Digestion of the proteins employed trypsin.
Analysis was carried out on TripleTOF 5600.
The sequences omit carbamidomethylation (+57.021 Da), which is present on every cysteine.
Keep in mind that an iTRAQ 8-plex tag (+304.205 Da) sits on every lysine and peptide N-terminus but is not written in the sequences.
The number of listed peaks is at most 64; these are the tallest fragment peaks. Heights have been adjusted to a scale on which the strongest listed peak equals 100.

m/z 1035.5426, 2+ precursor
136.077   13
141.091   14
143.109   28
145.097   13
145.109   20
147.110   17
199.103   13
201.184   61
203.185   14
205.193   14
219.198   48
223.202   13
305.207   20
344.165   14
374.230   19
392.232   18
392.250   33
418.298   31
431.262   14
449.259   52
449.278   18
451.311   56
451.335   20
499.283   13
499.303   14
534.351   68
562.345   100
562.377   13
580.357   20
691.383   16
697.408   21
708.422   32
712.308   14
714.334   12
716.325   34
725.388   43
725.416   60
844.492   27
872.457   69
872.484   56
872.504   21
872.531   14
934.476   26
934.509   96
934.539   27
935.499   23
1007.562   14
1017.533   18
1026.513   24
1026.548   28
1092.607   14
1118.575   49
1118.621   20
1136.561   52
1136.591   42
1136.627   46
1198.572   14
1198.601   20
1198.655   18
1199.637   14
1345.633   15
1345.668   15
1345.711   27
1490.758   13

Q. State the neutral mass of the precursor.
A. A neutral mass of 2069.071 Da follows from (m/z − 1.00728) × 2.

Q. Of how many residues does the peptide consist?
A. 12 amino acid residues.

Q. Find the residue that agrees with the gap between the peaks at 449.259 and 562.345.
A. Gap: 113.086 | Match: leucine or isoleucine (L/I) | Residue mass: 113.084

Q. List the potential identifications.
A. SGIYFYTPEQEK, probability 99%

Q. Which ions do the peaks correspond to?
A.
451.311	y1
580.357	y2
708.422	y3
934.509	y5
1198.601	y7
1345.711	y8
392.250	b1
449.259	b2
562.345	b3
725.416	b4
872.484	b5
1136.591	b7
1490.758	b10
691.383	y3-NH3
431.262	b2-H2O
1017.533	b6-H2O
1118.575	b7-H2O
534.351	a3
697.408	a4
844.492	a5
1026.548	prec-H2O++
199.103	internal TP
136.077	Imm-Y
305.207	cleaved tag
935.499	y5 M+1